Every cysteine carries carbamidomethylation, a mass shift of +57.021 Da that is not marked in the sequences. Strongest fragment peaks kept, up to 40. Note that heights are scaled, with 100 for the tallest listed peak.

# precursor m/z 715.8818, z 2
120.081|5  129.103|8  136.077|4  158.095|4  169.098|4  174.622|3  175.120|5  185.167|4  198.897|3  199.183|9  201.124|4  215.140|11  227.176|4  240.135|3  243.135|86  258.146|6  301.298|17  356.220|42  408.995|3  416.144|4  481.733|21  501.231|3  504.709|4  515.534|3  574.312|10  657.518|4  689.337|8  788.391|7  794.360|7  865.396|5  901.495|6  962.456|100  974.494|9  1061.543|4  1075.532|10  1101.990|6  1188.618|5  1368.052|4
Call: LEIIPASQFCPR (confidence 0.99)
Precursor error: +7.2 ppm | Matched intensity: 72% | Bond coverage: 6 of 11 | Protein: C-X-C motif chemokine 10 (CXCL10, P02778) | Location: 48-59 | Organism: Homo sapiens | Order not shown by the fragments: L1-E2, S7-P11
Peak assignments: {"175.120": "y1", "794.360": "y6", "865.396": "y7", "962.456": "y8", "481.733": "y8^2+", "1075.532": "y9", "1188.618": "y10", "243.135": "b2", "356.220": "b3", "158.095": "y1-NH3", "215.140": "a2", "169.098": "internal PA", "199.183": "internal II-CO", "227.176": "internal II", "120.081": "immonium F"}

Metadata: The sample was sourced from Homo sapiens. Sample details: material: explant culture medium; clinical group: normal (Collins grade 0-1); treatment: mechanical injury + TNF-alpha/IL-6/sIL-6R; dose: 60% strain impact; 25 ng/mL TNF-alpha + 50 ng/mL IL-6 + 250 ng/mL sIL-6R; time: pooled medium days 3-21; medium: low-glucose phenol red-free DMEM. Enzyme used for proteolysis: trypsin. The peptide ions were fragmented by HCD; the mass spectrometer was Q Exactive HF-X.